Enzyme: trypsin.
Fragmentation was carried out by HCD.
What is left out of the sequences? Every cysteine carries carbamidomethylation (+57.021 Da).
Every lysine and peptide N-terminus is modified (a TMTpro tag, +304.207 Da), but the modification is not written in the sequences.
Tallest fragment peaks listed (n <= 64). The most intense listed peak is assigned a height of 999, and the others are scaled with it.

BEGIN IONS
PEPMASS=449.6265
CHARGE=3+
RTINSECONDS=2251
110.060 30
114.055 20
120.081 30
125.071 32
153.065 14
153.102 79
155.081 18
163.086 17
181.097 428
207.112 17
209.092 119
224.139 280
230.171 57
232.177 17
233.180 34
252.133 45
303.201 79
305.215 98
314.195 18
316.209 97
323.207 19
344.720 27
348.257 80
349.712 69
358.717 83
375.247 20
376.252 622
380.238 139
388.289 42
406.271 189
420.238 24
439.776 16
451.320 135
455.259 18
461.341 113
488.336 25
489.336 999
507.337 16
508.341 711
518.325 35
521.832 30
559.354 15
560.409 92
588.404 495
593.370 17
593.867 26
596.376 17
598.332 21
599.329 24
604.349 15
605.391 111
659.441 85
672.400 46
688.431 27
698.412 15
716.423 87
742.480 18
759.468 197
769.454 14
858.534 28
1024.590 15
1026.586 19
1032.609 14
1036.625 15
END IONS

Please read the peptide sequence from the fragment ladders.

From precursor m/z 449.6265 and charge 3+, the neutral mass comes to 1345.858 Da.

y series (read from the C-terminus; start 19.018, water plus a proton):
y1 451.320: +432.302 = K(+304.21)
y2 508.341: +57.021 = G
y3 605.391: +97.050 = P
y4 688.431: +83.040 = T(-18.01)
y5 759.468: +71.037 = A
y6 858.534: +99.066 = V
How far from the last y ion to MH+? 488.33 = tentatively A + L/I, after taking off the terminal +304.21, order unknown

Here is the b series, read from the N-terminus and starting from a proton (1.007):
b1 376.252: +375.245 = A with the terminal +304.21
b2 489.336: +113.084 = L/I
b3 588.404: +99.068 = V
b4 659.441: +71.037 = A
b5 742.480: +83.039 = T(-18.01)
The whole peptide (MH+ - H2O) lies 586.37 above the last b ion, matching a stretch of undetermined residues

With a calculated mass of 1345.858 Da, ALVAT(-h2o)PGK is the matched peptide. The steps do not tell L from I, so the letters chosen there are not shown by the ladders.

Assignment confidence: 90%
Peaks accounted for: 451.320 (y1) | 508.341 (y2) | 605.391 (y3) | 303.201 (y3++) | 688.431 (y4) | 344.720 (y4++) | 759.468 (y5) | 380.238 (y5++) | 858.534 (y6) | 376.252 (b1) | 489.336 (b2) | 588.404 (b3) | 659.441 (b4) | 742.480 (b5) | 348.257 (a1) | 461.341 (a2) | 560.409 (a3) | 153.102 (T(-h2o)P-CO internal) | 155.081 (AT(-h2o) internal) | 163.086 (T(-h2o)P-H2O internal) | 181.097 (T(-h2o)P internal) | 252.133 (AT(-h2o)P internal) | 305.215 (intact tag)